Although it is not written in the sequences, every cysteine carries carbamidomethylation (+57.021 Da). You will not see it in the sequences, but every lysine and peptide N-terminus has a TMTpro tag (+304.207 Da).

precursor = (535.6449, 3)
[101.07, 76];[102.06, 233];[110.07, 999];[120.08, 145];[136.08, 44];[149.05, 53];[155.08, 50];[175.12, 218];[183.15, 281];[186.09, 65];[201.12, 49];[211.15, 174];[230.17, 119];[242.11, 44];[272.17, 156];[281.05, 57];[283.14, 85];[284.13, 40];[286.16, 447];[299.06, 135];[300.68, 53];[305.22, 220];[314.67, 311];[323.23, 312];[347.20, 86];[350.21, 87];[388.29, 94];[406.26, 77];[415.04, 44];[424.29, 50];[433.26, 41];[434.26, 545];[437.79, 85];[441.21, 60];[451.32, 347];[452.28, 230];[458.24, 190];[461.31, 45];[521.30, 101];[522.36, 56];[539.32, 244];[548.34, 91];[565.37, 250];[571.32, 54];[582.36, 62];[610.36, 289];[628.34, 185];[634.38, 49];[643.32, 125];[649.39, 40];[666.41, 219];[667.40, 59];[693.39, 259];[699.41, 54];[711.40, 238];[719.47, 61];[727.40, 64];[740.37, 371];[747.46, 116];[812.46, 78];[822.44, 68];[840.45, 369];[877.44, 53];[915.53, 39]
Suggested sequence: FSATEVTNK
Probability: 99%
Mods: only the fixed ones
Precursor mass error: +3.9 ppm
Intensity explained: 35%
Backbone bonds with an ion: 8 of 8
Organism: Mus musculus
Precursor neutral mass: 1603.913 Da
Order taken from the database: none
Fragment annotation:
- 102.06: imm E
- 120.08: imm F
- 305.22: intact tag
- 424.29: a1
- 451.32: y1
- 452.28: b1
- 539.32: b2
- 548.34: y2-NH3
- 565.37: y2
- 582.36: a3
- 610.36: b3
- 649.39: y3-NH3
- 666.41: y3
- 693.39: b4-H2O
- 711.40: b4
- 812.46: a5
- 822.44: b5-H2O
- 840.45: b5

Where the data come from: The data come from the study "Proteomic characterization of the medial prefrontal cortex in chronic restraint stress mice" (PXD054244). Sample source (organism): Mus musculus. Sample conditions: material: medial prefrontal cortex. Protein cleavage by trypsin. The spectra were recorded on Orbitrap Fusion Lumos.